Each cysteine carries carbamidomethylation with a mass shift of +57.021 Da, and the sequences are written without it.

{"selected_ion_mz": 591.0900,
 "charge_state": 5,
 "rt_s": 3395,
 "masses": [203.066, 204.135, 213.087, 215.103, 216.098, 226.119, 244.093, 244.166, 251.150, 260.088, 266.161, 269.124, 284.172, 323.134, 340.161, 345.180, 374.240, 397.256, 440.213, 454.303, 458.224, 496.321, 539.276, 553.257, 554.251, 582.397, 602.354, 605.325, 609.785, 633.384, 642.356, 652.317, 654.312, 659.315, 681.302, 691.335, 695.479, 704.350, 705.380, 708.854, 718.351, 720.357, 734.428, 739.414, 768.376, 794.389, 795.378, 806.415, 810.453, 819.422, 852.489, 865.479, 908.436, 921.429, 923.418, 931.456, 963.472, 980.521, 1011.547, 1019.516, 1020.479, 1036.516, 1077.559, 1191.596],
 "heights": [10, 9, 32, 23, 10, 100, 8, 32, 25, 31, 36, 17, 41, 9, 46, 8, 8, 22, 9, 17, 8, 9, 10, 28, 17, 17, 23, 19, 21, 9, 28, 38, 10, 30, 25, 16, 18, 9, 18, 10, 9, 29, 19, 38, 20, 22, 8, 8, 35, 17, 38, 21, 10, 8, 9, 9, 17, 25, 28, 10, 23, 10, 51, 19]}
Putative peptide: VPGNFHVSTHSATAQ(+0.98)PQNPDMTHVIHK - 75%; else VPGN(+0.98)FHVSTHSATAQPQNPDMTHVIHK - 5%
These differ only in where the modification sits.
Protein match: Endoplasmic reticulum-Golgi intermediate compartment protein 1 (ERGIC1, Q969X5) | Location: 126-152 | Precursor neutral mass: 2950.414 Da
Peaks accounted for for the leading candidate: 1077.56 y9, 340.16 int. PQN, 284.17 y2, 652.32 b6, 266.16 y2-H2O, 659.32 b13-H2O++, 681.30 int. PDMTHV, 397.26 y3, 865.48 y7, 768.38 b15++, 1191.60 y10, 734.43 y6, 963.47 y8-NH3, 269.12 int. PGN, 539.28 y9++, 708.85 y12++, 633.38 y5, 496.32 y4

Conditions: Organism: Homo sapiens. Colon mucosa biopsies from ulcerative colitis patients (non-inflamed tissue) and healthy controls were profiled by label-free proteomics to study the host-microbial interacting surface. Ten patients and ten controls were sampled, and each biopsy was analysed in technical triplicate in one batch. Experimental condition: material: colon mucosa biopsy (sigmoid); clinical group: healthy control; method: nanoLC C18, Q Exactive Plus, positive DDA, label-free. For digestion, trypsin was used. Ions fragmented via HCD.